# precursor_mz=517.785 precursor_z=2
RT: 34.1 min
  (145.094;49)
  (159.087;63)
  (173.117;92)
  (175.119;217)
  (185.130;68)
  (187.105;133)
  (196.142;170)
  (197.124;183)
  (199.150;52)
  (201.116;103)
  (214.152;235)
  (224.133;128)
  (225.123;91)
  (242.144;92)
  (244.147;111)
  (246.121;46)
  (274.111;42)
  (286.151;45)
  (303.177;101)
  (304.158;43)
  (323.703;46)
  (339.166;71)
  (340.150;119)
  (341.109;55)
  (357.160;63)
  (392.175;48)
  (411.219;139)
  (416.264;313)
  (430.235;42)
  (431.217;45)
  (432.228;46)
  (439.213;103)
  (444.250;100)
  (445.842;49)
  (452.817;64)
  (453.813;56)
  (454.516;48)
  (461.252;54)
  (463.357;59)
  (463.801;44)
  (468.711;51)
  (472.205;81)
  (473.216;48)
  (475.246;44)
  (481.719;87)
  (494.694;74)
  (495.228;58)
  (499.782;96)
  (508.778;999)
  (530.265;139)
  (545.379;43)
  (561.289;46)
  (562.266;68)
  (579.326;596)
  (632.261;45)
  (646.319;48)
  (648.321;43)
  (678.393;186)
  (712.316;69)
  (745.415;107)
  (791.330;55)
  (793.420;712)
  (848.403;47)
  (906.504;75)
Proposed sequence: QLDVYIQR
Estimated confidence: secure, 99%
Elemental formula: C46H75N13O14
Monoisotopic mass: 1033.5556 Da
Backbone bonds with an ion: 7 of 7
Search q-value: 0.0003
Protein's organism: Toxoplasma gondii
Measured neutral mass: 1033.555 Da
Residues whose order the peaks leave open: none
Peak labels: 175.119 = y1, 214.152 = a2, 225.123 = b2-NH3, 286.151 = y2-NH3, 303.177 = y2, 339.166 = b3-H2O, 340.150 = b3-NH3, 416.264 = y3, 508.778 = precursor-H2O(2+), 579.326 = y4, 678.393 = y5, 793.420 = y6, 906.504 = y7

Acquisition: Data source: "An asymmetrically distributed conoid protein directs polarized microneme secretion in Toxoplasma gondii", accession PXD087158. Organism(s): Toxoplasma gondii ME49. Sample conditions: extract: streptavidin enrichment of biotinylated proteins, in-gel tryptic digest. Digestion of the proteins employed trypsin.